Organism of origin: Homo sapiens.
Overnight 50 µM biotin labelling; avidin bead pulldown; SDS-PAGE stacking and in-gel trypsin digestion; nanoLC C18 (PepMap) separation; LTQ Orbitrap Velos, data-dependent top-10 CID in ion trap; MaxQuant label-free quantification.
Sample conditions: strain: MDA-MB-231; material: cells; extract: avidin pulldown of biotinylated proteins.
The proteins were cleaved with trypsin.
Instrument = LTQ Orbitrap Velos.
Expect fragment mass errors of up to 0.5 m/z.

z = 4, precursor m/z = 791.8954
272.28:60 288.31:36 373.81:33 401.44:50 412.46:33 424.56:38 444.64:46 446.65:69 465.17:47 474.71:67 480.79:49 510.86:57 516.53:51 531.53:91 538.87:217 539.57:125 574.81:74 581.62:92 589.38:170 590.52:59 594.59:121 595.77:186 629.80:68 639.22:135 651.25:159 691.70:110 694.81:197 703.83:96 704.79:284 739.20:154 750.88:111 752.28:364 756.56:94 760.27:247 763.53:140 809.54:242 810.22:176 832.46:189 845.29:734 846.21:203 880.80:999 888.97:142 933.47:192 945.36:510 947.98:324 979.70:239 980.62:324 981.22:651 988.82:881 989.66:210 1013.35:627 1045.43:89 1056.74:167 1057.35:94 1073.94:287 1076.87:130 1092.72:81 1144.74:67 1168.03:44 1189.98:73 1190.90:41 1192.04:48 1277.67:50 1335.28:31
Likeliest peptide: (+57.02)-APVIRPGGTLGLSEAADSDAHLFQDSTEPR
ID confidence: possible
Neutral mass: 3163.552 Da
Peak labels:
272.28 60 y2
288.31 36 unknown
373.81 33 unknown
401.44 50 y3
412.46 33 unknown
424.56 38 unknown
444.64 46 unknown
446.65 69 unknown
465.17 47 unknown
474.71 67 unknown
480.79 49 unknown
510.86 57 unknown
516.53 51 unknown
531.53 91 unknown
538.87 217 b11²⁺
539.57 125 unknown
574.81 74 unknown
581.62 92 unknown
589.38 170 y5
590.52 59 y5 M+1
594.59 121 b5
595.77 186 b12²⁺
629.80 68 unknown
639.22 135 b13²⁺
651.25 159 y11²⁺
691.70 110 b6
694.81 197 unknown
703.83 96 b14²⁺
704.79 284 unknown
739.20 154 b15²⁺
750.88 111 unknown
752.28 364 y13²⁺
756.56 94 unknown
760.27 247 unknown
763.53 140 unknown
809.54 242 y14²⁺
810.22 176 unknown
832.46 189 y7
845.29 734 y15²⁺
846.21 203 unknown
880.80 999 y16²⁺
888.97 142 unknown
933.47 192 b19²⁺
945.36 510 y17²⁺
947.98 324 unknown
979.70 239 y8
980.62 324 y28³⁺
981.22 651 unknown
988.82 881 y18²⁺
989.66 210 unknown
1013.35 627 unknown
1045.43 89 y19²⁺
1056.74 167 unknown
1057.35 94 unknown
1073.94 287 y20²⁺
1076.87 130 b11
1092.72 81 y9
1144.74 67 unknown
1168.03 44 unknown
1189.98 73 b12
1190.90 41 b12 M+1
1192.04 48 unknown
1277.67 50 unknown
1335.28 31 unknown